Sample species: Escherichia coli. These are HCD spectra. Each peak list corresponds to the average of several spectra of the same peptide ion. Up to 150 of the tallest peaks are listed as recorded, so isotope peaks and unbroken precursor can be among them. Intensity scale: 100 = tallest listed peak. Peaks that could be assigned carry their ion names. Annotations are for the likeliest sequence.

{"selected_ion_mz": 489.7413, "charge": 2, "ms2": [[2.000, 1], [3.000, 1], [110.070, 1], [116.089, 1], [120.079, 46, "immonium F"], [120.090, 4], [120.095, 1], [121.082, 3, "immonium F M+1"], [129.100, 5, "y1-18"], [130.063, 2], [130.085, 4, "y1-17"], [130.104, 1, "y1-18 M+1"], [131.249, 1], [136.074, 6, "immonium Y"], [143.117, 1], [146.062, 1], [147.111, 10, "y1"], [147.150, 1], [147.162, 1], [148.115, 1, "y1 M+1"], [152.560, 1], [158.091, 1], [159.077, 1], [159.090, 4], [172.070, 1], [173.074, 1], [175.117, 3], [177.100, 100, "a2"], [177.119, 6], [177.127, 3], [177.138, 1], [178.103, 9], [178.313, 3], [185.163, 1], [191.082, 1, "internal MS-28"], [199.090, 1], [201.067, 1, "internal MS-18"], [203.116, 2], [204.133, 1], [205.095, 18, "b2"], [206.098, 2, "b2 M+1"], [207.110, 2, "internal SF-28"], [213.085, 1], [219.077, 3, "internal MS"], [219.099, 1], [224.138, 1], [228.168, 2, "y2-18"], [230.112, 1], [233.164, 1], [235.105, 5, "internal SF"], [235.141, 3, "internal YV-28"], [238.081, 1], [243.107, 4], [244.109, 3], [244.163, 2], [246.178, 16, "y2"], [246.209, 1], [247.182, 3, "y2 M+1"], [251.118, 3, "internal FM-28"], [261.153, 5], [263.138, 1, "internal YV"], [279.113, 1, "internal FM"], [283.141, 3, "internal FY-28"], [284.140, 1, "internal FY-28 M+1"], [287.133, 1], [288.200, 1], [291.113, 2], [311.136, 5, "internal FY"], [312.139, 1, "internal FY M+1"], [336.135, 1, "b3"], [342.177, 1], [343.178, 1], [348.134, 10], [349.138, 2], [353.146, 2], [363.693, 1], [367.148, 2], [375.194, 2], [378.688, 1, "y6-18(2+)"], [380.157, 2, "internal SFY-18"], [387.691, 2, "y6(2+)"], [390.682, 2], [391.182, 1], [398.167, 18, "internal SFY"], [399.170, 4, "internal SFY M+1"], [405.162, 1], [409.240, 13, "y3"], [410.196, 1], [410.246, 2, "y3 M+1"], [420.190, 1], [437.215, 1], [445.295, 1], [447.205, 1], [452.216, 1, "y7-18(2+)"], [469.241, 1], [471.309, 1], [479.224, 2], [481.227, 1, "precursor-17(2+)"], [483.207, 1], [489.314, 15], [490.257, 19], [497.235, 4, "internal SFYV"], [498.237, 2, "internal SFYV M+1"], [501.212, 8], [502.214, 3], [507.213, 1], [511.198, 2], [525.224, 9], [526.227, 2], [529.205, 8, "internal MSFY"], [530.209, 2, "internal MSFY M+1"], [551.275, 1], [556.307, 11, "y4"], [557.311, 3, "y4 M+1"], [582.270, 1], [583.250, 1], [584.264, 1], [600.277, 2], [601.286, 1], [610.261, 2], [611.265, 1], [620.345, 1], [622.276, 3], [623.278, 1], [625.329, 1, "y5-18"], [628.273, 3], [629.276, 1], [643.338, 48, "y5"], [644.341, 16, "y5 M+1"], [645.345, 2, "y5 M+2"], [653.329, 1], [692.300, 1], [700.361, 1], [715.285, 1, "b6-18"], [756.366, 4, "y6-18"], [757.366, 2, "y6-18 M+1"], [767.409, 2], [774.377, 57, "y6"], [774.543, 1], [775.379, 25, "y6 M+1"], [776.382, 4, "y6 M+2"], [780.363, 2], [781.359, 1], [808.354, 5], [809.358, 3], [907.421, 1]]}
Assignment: GFMSFYVK
Confidence: very high
PTMs: none; Matched intensity: 71%; Backbone bonds with an ion: 6 of 7; Protein match: Dihydrolipoyllysine-residue succinyltransferase component of 2-oxoglutarate dehydrogenase complex (sucB, P0AFG6); Location: 233-240; Stretches of unproven order: G1-F2